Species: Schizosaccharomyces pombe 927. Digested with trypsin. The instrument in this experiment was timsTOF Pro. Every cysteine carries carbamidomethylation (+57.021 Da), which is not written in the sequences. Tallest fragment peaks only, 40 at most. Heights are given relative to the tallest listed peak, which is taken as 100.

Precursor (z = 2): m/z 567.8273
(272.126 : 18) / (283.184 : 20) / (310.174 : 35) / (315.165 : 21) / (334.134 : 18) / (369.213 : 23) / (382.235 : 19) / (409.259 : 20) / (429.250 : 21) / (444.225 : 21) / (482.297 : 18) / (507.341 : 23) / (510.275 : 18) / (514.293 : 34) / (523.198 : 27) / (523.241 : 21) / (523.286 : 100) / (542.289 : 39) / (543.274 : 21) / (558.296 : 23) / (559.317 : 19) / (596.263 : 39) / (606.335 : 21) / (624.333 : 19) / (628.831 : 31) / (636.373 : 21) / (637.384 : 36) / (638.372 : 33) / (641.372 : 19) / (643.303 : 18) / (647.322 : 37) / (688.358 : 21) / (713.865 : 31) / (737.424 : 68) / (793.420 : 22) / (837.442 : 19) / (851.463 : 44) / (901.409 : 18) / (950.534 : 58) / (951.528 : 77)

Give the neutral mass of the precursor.
The value is 1133.640 Da, the product of (m/z − 1.00728) and 2.

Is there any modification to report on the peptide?
No, there is none to report.

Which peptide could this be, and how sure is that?
1) ALVNTLNVYK (confident, 99%)

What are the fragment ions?
y2 (310.174); int(VNT) (315.165); y6++ (369.213); y4 (523.286); precursor-NH3++ (559.317); y5 (636.373); y6 (737.424); y7 (851.463); y8 (950.534)